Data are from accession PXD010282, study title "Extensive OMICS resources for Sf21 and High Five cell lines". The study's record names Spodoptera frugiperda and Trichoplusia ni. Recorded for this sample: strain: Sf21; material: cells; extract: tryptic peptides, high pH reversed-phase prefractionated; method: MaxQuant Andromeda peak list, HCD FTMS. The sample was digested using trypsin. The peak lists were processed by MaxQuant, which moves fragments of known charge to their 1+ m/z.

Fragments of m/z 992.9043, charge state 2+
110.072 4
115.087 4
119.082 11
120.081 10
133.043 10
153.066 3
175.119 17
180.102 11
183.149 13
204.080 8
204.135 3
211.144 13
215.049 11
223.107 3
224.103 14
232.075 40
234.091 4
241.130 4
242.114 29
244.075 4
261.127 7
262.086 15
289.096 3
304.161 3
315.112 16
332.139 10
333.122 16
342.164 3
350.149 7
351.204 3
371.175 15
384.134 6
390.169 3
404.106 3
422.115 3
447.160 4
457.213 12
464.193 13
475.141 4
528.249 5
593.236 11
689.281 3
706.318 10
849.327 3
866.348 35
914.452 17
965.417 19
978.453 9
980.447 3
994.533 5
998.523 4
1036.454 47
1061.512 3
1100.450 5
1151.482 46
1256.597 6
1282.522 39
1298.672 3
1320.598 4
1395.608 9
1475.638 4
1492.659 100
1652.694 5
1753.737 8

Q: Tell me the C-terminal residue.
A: It is arginine (R).

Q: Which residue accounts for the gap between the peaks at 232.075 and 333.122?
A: A gap of 101.047 fits threonine (T), residue mass 101.048.

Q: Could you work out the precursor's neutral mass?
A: Neutral mass = 2 × (m/z − 1.00728) = 1983.794 Da.

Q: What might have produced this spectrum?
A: AC[Carbamidomethyl]TC[Carbamidomethyl]PLMDAVC[Carbamidomethyl]LEC[Carbamidomethyl]ER
Probability correct: 99%
Close rivals: nothing close

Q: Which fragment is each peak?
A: 133.043 (Imm-C(cam)), 175.119 (y1), 183.149 (PL-CO internal), 204.080 (a2), 211.144 (PL internal), 232.075 (b2), 234.091 (C[Carbamidomethyl]T-CO internal), 244.075 (C[Carbamidomethyl]T-H2O internal), 262.086 (C[Carbamidomethyl]T internal), 304.161 (y2), 315.112 (b3-H2O), 333.122 (b3), 371.175 (C[Carbamidomethyl]PL internal), 404.106 (C[Carbamidomethyl]TC[Carbamidomethyl]-H2O internal), 422.115 (C[Carbamidomethyl]TC[Carbamidomethyl] internal), 457.213 (PLMD internal), 464.193 (y3), 475.141 (b4-H2O), 528.249 (PLMDA internal), 593.236 (y4), 706.318 (y5), 849.327 (y6-NH3), 866.348 (y6), 965.417 (y7), 1036.454 (y8), 1151.482 (y9), 1282.522 (y10), 1395.608 (y11), 1475.638 (y12-NH3), 1492.659 (y12), 1652.694 (y13), 1753.737 (y14)

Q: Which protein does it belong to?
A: SFRICE_014937 (SFRICE_014937, A0A2H1WXL7, Spodoptera frugiperda), residues 119 to 134 (not unique: other genes encoding it, 2).

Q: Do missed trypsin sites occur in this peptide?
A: Zero.